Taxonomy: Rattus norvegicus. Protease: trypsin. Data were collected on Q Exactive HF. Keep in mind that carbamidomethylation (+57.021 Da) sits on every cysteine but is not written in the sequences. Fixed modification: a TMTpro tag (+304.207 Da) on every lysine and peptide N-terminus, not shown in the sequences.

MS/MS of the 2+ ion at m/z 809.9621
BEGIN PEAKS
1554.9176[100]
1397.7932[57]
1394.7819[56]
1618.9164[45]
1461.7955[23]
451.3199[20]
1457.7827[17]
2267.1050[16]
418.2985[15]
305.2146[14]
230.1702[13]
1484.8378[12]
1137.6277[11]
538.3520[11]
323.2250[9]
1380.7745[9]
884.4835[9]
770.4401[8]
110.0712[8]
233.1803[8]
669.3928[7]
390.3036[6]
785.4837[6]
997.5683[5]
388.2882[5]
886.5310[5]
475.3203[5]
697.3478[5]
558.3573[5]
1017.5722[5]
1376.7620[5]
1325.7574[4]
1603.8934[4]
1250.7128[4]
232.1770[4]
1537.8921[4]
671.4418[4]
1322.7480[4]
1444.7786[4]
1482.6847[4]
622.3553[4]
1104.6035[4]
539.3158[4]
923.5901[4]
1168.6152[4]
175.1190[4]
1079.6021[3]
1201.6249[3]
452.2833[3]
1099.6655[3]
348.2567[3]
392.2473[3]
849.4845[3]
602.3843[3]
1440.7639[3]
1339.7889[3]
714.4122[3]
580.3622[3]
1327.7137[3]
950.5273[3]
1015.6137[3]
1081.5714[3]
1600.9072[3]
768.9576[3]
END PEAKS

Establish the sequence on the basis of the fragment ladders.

Neutral mass 1617.910 Da (precursor m/z 809.9621, 2+).

Here is the y series, read from the C-terminus and starting from water plus a proton (19.018):
y1 451.3199: +432.3021 = K(+304.21)
y2 538.3520: +87.0321 = S
y3 669.3928: +131.0408 = M
y4 770.4401: +101.0473 = T
y5 884.4835: +114.0434 = N
y6 997.5683: +113.0848 = L/I
y8 1201.6249: +204.0566 = possibly G + M(+15.99) (order not shown)
The whole peptide (MH+) lies 417.29 above the last y ion, matching L/I with the terminal +304.21

b ladder, starting at 1.007 for a proton, read from the N-terminus:
b1 418.2985: +417.2912 = L/I with the terminal +304.21
b2 475.3203: +57.0218 = G
b3 622.3553: +147.0350 = M(+15.99)
b5 849.4845: +227.1292 = possibly A + R, or L/I + N, or Q + V (order not shown)
b6 950.5273: +101.0428 = T
b7 1081.5714: +131.0441 = M
From the last b ion up to MH+ less water: 519.33 = possibly K(+304.21) + S (order not shown)

Assigned peptide LGM[Oxidation]LNTMSK, theoretical mass 1617.908 Da. The steps do not tell L from I, so the letters chosen there are not shown by the ladders.

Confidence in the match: almost certain
Ions assigned: y1 451.3199 | y2 538.3520 | y3 669.3928 | y4 770.4401 | y5 884.4835 | y6 997.5683 | y8 1201.6249 | b1 418.2985 | b2 475.3203 | b3 622.3553 | b5 849.4845 | b6 950.5273 | b7 1081.5714 | y8-CH4SO 1137.6277 | b3-CH4SO 558.3573 | b4-CH4SO 671.4418 | b5-CH4SO 785.4837 | b6-CH4SO 886.5310 | b7-CH4SO 1017.5722 | b8-CH4SO 1104.6035 | a1 390.3036 | precursor 1618.9164 | whole tag 305.2146